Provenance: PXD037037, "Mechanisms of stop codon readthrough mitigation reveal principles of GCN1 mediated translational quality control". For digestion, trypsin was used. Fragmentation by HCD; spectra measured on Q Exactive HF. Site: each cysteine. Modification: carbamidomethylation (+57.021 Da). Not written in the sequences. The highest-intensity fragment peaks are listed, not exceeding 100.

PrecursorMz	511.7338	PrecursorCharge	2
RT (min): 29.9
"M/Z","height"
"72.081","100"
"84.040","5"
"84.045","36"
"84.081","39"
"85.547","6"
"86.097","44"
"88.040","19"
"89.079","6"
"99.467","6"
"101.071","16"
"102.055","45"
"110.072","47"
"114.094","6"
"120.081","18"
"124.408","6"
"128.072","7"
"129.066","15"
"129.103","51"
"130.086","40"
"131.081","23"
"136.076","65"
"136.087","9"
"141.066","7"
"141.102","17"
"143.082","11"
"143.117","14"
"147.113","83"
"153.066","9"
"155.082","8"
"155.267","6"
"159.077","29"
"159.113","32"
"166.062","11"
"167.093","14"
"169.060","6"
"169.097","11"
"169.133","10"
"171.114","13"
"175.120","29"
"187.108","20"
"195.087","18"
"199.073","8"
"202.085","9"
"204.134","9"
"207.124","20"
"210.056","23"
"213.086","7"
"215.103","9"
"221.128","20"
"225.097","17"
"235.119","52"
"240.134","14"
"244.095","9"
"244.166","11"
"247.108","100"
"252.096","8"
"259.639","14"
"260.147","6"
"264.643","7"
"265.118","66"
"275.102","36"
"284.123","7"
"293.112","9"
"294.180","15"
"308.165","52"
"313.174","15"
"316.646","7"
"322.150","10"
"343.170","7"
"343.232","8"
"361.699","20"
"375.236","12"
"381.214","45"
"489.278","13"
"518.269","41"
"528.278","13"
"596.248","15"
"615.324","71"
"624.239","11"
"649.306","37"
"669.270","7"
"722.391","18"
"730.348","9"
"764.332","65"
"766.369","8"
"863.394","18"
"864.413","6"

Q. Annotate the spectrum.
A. 84.045 imm E-H2O, 84.081 imm K-NH3, 88.040 imm D, 102.055 a1, 110.072 imm H, 120.081 imm F, 129.103 y1-H2O, 130.086 y1-NH3, 136.076 imm Y, 147.113 y1, 259.639 y4^2, 265.118 a2, 275.102 b2-H2O, 293.112 b2, 294.180 y2, 308.165 y5^2, 322.150 int. PHS, 381.214 y3, 518.269 y4, 615.324 y5, 624.239 b5-H2O, 730.348 y6

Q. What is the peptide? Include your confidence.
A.
- EYDPHSFK [99%]

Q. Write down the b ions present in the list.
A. b2.

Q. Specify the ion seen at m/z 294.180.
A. m/z 294.180 is labelled y2, which refers to the last 2 residues (FK), charge 1+.

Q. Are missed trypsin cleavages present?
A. Count: 0.